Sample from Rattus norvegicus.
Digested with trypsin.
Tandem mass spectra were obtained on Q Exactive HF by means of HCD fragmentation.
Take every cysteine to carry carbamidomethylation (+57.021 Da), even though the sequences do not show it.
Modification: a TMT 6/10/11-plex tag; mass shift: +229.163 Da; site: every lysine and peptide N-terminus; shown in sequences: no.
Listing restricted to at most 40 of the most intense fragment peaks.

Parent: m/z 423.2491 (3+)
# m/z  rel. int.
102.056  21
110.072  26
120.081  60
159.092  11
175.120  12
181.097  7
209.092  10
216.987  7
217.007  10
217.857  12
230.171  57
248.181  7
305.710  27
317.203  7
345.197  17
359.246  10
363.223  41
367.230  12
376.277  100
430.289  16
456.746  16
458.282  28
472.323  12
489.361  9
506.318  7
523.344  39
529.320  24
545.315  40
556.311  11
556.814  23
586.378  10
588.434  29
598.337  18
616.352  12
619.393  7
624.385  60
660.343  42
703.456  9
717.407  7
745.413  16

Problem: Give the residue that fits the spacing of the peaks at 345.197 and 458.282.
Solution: The distance between the peaks is 113.085, which fits the residue mass of leucine or isoleucine (L/I), 113.084.

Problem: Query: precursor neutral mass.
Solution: With 1.00728 as the proton mass, (m/z − 1.00728) × 3 = 1266.725 Da.

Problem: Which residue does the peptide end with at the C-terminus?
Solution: Lysine, symbol K.

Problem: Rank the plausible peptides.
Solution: DIASEFK
Assignment confidence: 0.99

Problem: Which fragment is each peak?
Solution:
376.277: y1
120.081: F immonium
230.171: intact tag
523.344: y2
458.282: b2
529.320: b3
102.056: E immonium
598.337: b4-H2O
345.197: b1
430.289: a2
616.352: b4
359.246: y1-NH3
317.203: a1
506.318: y2-NH3

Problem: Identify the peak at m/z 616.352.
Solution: Ion b4 is the peak at m/z 616.352: the first 4 residues (DIAS), charge 1+.

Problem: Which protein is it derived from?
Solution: Similar to RIKEN cDNA 5730596K20 (Predicted) (RGD1309871_predicted, A6HZQ2), residues 315 to 321 (other genes whose proteins hold it: 1).

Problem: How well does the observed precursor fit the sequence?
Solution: m/z calculated: 423.2481. Resulting error: +2.3 ppm.